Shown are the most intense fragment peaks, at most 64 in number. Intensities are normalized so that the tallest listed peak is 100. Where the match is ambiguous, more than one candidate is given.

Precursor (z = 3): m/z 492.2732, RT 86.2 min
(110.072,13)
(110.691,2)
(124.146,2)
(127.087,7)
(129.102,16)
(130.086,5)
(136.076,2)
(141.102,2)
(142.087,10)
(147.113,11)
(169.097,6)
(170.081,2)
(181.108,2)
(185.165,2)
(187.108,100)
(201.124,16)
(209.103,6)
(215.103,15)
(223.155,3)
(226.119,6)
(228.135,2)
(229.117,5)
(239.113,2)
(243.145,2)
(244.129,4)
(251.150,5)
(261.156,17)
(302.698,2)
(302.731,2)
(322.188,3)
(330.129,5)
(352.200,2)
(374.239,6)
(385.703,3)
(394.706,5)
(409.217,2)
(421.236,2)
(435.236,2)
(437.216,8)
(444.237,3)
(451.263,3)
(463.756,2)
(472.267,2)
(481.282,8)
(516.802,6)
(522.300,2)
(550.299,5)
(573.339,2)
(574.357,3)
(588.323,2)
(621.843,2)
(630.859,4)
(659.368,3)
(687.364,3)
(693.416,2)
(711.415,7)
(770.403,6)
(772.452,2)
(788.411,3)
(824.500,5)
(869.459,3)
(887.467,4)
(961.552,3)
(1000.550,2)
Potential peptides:
1. DVDLAHIHTVINK (99%)
Modified residues: none
Mass error: +2.6 ppm
Explained intensity: 73%
Protein's organism: Caenorhabditis elegans
Residues whose order the peaks leave open: D1-V2, T9-V10
Peak labels:
(110.072,13) [immonium H]
(110.691,2) [?]
(124.146,2) [?]
(127.087,7) [?]
(129.102,16) [y1-H2O]
(130.086,5) [y1-NH3]
(136.076,2) [?]
(141.102,2) [?]
(142.087,10) [?]
(147.113,11) [y1]
(169.097,6) [?]
(170.081,2) [?]
(181.108,2) [internal-AH-CO]
(185.165,2) [?]
(187.108,100) [a2]
(201.124,16) [internal-TV]
(209.103,6) [internal-AH]
(215.103,15) [b2]
(223.155,3) [internal-HI-CO]
(226.119,6) [?]
(228.135,2) [internal-IN]
(229.117,5) [internal-DL]
(239.113,2) [internal-HT]
(243.145,2) [y2-H2O]
(244.129,4) [y2-NH3]
(251.150,5) [internal-HI]
(261.156,17) [y2]
(302.698,2) [?]
(302.731,2) [?]
(322.188,3) [internal-LAH]
(330.129,5) [b3]
(352.200,2) [internal-IHT]
(374.239,6) [y3]
(385.703,3) [?]
(394.706,5) [?]
(409.217,2) [?]
(421.236,2) [?]
(435.236,2) [?]
(437.216,8) [internal-DLAH]
(444.237,3) [?]
(451.263,3) [internal-IHTV]
(463.756,2) [?]
(472.267,2) [?]
(481.282,8) [y8 2+]
(516.802,6) [y9 2+]
(522.300,2) [?]
(550.299,5) [?]
(573.339,2) [y10 2+]
(574.357,3) [y5]
(588.323,2) [?]
(621.843,2) [?]
(630.859,4) [y11 2+]
(659.368,3) [?]
(687.364,3) [?]
(693.416,2) [?]
(711.415,7) [y6]
(770.403,6) [?]
(772.452,2) [?]
(788.411,3) [?]
(824.500,5) [y7]
(869.459,3) [?]
(887.467,4) [?]
(961.552,3) [y8]
(1000.550,2) [?]

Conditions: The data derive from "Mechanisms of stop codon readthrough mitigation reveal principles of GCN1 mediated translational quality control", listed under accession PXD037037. The study covers Caenorhabditis elegans and Homo sapiens. Protease for the digest: trypsin. Fragment spectra were generated by HCD and measured on Q Exactive HF.